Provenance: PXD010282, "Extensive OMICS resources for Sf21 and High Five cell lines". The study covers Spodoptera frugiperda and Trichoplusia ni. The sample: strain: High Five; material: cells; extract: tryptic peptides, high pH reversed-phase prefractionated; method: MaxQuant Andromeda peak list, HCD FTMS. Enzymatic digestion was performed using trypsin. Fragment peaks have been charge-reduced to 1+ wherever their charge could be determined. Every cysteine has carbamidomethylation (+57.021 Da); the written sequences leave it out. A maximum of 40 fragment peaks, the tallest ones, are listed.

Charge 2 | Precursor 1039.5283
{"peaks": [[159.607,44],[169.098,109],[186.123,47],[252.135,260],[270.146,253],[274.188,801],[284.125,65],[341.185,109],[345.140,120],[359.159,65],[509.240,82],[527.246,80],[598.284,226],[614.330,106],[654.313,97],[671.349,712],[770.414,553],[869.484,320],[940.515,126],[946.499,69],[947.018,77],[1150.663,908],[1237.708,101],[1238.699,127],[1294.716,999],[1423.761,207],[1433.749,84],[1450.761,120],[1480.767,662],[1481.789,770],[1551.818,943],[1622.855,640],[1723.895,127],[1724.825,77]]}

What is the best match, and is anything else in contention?
GEPATAAGEGSPLAVVGPAGDVR (99%)

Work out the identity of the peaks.
169.098 = internal PA, 252.135 = internal PAT-18, 270.146 = internal PAT, 274.188 = y2, 284.125 = b3, 341.185 = internal PATA, 509.240 = b6-18, 527.246 = b6, 598.284 = b7, 614.330 = y6, 671.349 = y7, 770.414 = y8, 869.484 = y9, 940.515 = y10, 946.499 = y21(2+), 1150.663 = y12, 1294.716 = y14, 1423.761 = y15, 1480.767 = y16, 1551.818 = y17, 1622.855 = y18, 1723.895 = y19

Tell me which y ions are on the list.
y2, y6, y7, y8, y9, y10, y12, y14, y15, y16, y17, y18, y19 and y21.

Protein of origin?
E3 ubiquitin-protein ligase (LOC113491887, A0A7E5V9D1, Trichoplusia ni), residues 145 to 167.

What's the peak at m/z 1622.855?
That's y18 at m/z 1622.855, in other words the last 18 residues (AAGEGSPLAVVGPAGDVR), charge 1+.